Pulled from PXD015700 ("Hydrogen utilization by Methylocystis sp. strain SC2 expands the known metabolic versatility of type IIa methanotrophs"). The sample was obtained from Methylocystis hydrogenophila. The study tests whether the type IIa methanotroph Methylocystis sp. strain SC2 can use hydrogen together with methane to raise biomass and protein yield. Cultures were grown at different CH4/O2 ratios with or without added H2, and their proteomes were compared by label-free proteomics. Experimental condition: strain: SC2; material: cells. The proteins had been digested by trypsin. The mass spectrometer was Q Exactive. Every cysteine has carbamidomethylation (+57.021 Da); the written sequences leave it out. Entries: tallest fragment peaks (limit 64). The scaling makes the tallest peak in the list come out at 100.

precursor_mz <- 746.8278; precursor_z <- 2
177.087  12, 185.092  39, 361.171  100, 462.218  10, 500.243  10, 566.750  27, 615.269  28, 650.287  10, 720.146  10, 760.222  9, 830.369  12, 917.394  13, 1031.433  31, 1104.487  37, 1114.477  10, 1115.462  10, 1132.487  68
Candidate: VREDDQSSNTPSSA
Probability correct: 99%
Elemental formula: C57H93N19O28; Bond coverage: 7 of 13; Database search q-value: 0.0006; Neutral mass: 1491.641 Da; Order not fixed by the main ion series: V1-D4, Q6-S7, P11-S12, S13-A14
Peak assignments: 177.087 -> y2, 361.171 -> y4, 462.218 -> y5, 500.243 -> b4, 615.269 -> b5, 830.369 -> b7, 917.394 -> b8, 1031.433 -> b9, 1132.487 -> b10, 566.750 -> b10++, 1114.477 -> b10-H2O, 1115.462 -> b10-NH3, 650.287 -> b12-NH3++, 1104.487 -> a10, 185.092 -> internal PS